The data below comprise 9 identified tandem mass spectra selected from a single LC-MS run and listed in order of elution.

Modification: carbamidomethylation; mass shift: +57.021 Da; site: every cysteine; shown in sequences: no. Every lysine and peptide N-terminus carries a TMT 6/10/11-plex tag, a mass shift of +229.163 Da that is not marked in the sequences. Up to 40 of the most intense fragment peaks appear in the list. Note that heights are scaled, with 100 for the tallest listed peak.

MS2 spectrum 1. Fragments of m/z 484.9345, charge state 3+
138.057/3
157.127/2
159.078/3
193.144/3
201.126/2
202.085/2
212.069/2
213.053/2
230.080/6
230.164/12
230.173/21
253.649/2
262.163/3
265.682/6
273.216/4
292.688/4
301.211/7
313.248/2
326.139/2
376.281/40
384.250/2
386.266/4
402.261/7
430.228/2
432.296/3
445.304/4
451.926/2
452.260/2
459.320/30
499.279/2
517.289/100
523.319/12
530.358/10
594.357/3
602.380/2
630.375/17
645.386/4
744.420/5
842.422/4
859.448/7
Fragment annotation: {"y1": 376.281, "y2": 523.319, "y2(2+)": 262.163, "y3": 594.357, "b1": 301.211, "b2": 402.261, "b3": 517.289, "b4": 630.375, "b5": 744.420, "b6": 859.448, "y2-64": 459.320, "y2-64(2+)": 230.164, "y2-17(2+)": 253.649, "y3-64": 530.358, "y4-64": 645.386, "b2-18": 384.250, "b3-18": 499.279, "b6-17": 842.422, "a1": 273.216, "a4": 602.380, "int(ND-28)": 202.085, "int(ND)": 230.080, "whole tag": 230.173}
Peptide call: ATDINDAM(+15.99)K (confidence 0.99)

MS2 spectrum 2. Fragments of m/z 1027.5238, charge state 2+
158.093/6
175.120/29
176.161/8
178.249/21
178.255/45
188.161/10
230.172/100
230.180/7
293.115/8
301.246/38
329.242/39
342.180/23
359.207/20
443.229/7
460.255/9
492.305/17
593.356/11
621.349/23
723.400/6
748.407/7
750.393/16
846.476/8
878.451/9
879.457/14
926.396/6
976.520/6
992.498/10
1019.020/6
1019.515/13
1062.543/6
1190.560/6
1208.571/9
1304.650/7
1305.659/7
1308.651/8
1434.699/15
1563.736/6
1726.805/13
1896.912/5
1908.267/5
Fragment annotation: {"y1": 175.120, "y3": 359.207, "y4": 460.255, "y8": 846.476, "y10": 1062.543, "y12": 1304.650, "b1": 329.242, "b2": 492.305, "b3": 621.349, "b4": 750.393, "b5": 878.451, "b6": 992.498, "b8": 1208.571, "y1-17": 158.093, "y3-17": 342.180, "y4-17": 443.229, "b8-18": 1190.560, "a1": 301.246, "a3": 593.356, "int(YE)": 293.115, "whole tag": 230.172, "y12+i": 1305.659}
Peptide call: VYEEQNSEVSSITPSR (confidence 0.99)

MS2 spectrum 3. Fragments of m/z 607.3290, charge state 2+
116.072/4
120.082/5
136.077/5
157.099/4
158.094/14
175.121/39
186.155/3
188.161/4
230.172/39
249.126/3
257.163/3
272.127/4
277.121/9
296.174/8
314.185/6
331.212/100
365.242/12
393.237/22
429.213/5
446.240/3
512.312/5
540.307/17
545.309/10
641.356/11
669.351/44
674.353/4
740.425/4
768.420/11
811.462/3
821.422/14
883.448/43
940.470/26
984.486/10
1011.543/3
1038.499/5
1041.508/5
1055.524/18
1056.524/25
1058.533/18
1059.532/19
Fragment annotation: {"y1": 175.121, "y3": 331.212, "y4": 446.240, "y5": 545.309, "y6": 674.353, "y7": 821.422, "b1": 393.237, "b2": 540.307, "b3": 669.351, "b4": 768.420, "b5": 883.448, "b6": 940.470, "y1-17": 158.094, "y2-17": 257.163, "y3-17": 314.185, "y4-17": 429.213, "a1": 365.242, "a2": 512.312, "a3": 641.356, "a4": 740.425, "int(GV)": 157.099, "int(FE-28)": 249.126, "int(VDG)": 272.127, "int(FE)": 277.121, "imm(F)": 120.082, "imm(Y)": 136.077, "whole tag": 230.172}
Peptide call: YFEVDGVR (confidence 0.99)

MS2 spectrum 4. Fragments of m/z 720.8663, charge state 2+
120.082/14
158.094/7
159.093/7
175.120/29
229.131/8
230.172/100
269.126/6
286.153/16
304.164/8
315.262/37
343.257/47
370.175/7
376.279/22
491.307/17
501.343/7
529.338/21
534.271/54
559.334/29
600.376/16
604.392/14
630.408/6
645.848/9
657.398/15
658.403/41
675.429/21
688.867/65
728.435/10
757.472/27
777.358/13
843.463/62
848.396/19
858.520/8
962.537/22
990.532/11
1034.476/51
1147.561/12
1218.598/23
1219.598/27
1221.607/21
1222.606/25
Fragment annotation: {"y1": 175.120, "y2": 304.164, "b1": 343.257, "b2": 529.338, "b3": 600.376, "b4": 657.398, "b5": 728.435, "b6": 843.463, "b7": 990.532, "y1-17": 158.094, "y2-18": 286.153, "y4-64": 534.271, "y7-64": 777.358, "y8-64": 848.396, "y9-64": 1034.476, "a1": 315.262, "a2": 501.343, "a7": 962.537, "prec-64(2+)": 688.867, "imm(F)": 120.082, "imm(W)": 159.093, "whole tag": 230.172}
Peptide call: IWAGADFM(+15.99)ER (confidence 0.99)
Apparently also in the isolation window: LSEVVTNNGGADVAIDK, 3+, precursor 720.74. Ions: y1 376.279, y2 491.307, b3 559.334, y3 604.392, b4 658.403, y4 675.429, b5 757.472, b6 858.520

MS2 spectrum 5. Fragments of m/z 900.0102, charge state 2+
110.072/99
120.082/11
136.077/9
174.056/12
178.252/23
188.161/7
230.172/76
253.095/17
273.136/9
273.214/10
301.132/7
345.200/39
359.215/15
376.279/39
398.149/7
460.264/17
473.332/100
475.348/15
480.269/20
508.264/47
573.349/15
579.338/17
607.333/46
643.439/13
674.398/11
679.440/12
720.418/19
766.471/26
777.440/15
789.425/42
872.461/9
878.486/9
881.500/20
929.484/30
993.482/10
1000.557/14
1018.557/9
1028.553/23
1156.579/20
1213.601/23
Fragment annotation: {"y1": 376.279, "y2": 473.332, "y4": 643.439, "b1": 345.200, "b2": 508.264, "b3": 607.333, "b4": 720.418, "b5": 777.440, "b6": 878.486, "b8": 1156.579, "b9": 1213.601, "a2": 480.269, "a3": 579.338, "imm(Y)": 136.077, "whole tag": 230.172}
Peptide call: DYVLGTYDGIPK (confidence 0.99)

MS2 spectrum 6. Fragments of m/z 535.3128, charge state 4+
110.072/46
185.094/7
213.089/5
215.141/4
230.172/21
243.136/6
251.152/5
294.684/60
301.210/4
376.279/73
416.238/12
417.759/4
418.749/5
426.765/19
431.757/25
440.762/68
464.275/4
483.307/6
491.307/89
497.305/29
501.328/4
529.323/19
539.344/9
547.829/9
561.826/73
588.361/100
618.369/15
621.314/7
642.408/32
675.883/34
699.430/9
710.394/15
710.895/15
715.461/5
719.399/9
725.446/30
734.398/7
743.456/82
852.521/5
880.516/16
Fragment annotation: {"y1": 376.279, "y2": 491.307, "y3": 588.361, "y3(2+)": 294.684, "b2": 416.238, "b3": 529.323, "b4": 642.408, "b5": 743.456, "b6": 880.516, "b6(2+)": 440.762, "b7(2+)": 497.305, "b8(2+)": 561.826, "b9(2+)": 618.369, "b10(2+)": 675.883, "b11(2+)": 719.399, "b5-18": 725.446, "b6-18(2+)": 431.757, "b11-18(2+)": 710.394, "a3": 501.328, "a5": 715.461, "a6": 852.521, "int(PD-28)": 185.094, "int(PD)": 213.089, "int(LT)": 215.141, "int(EI)": 243.136, "int(HL)": 251.152, "imm(H)": 110.072, "whole tag": 230.172, "b11-18(2+)+i": 710.895}
Peptide call: GEILTHLELDSLPDK (confidence 0.99)

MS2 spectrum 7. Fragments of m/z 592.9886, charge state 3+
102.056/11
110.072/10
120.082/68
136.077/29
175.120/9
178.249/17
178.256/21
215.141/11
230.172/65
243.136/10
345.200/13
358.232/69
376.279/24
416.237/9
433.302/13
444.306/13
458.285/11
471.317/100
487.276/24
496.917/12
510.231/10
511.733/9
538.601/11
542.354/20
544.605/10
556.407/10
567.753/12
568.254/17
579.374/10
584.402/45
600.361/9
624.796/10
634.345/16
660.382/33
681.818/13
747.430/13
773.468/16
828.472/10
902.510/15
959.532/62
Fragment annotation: {"y1": 175.120, "b2": 416.237, "b3": 487.276, "b4": 634.345, "b5": 747.430, "imm(F)": 120.082, "imm(Y)": 136.077, "whole tag": 230.172}
Peptide call: ADAFIYDTLSIYR (confidence 0.90)

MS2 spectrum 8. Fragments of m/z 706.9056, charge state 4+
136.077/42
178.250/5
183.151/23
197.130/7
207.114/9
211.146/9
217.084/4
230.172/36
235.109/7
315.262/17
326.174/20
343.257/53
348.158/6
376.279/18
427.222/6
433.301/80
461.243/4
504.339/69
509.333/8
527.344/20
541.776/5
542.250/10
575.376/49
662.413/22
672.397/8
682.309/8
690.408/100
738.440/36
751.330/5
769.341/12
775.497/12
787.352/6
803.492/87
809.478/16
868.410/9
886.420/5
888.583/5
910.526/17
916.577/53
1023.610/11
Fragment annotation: {"y1": 376.279, "y2": 433.301, "y3": 504.339, "y4": 575.376, "y5": 738.440, "y6": 809.478, "y7": 910.526, "y8": 1023.610, "b1": 343.257, "b3": 527.344, "b4": 690.408, "b5": 803.492, "b6": 916.577, "b3-18": 509.333, "b4-18": 672.397, "a1": 315.262, "a4": 662.413, "a5": 775.497, "a6": 888.583, "int(LP-28)": 183.151, "int(AY-28)": 207.114, "int(LP)": 211.146, "int(DT)": 217.084, "int(AY)": 235.109, "int(PID)": 326.174, "int(PSY)": 348.158, "int(PIDT)": 427.222, "int(PSYI)": 461.243, "int(PIDTD)": 542.250, "imm(Y)": 136.077, "whole tag": 230.172}
Peptide call: IPSYILPIDTDGTSVLTAYAAGK (confidence 0.99)

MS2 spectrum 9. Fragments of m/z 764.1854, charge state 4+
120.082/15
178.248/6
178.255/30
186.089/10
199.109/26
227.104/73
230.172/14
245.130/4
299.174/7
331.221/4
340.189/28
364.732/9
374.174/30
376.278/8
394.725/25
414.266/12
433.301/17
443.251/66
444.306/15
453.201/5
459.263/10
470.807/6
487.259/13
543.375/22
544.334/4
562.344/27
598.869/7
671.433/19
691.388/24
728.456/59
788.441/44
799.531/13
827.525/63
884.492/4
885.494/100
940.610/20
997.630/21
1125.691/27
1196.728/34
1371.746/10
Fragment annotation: {"y1": 376.278, "y2": 433.301, "y3": 562.344, "y4": 691.388, "y5": 788.441, "y5(2+)": 394.725, "y6": 885.494, "y6(2+)": 443.251, "y10": 1371.746, "b1": 331.221, "b2": 444.306, "b3": 543.375, "b4": 671.433, "b5": 728.456, "b6": 827.525, "b7": 940.610, "b8": 997.630, "b9": 1125.691, "b10": 1196.728, "y3-18": 544.334, "a6": 799.531, "int(QG)": 186.089, "int(PE-28)": 199.109, "int(PE)": 227.104, "int(FP)": 245.130, "int(LGQ)": 299.174, "int(PEL)": 340.189, "int(FPE)": 374.174, "int(PPEE)": 453.201, "int(PELF)": 487.259, "imm(F)": 120.082, "whole tag": 230.172}
Peptide call: TIVQGVLGQAPELFPEFLPPEEGK (confidence 0.99)

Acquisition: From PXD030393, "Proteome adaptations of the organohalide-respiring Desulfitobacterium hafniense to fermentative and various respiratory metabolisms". Source organism: Desulfitobacterium hafniense DCB-2. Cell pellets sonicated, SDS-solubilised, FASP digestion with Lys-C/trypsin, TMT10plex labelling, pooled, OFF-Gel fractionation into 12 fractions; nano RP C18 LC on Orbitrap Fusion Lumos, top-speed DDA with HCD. Experimental condition: strain: DCB-2; material: cells; extract: OFF-Gel peptide fraction; fraction: 01. The protease used was trypsin. Spectra from Orbitrap Fusion Lumos, fragmentation method HCD.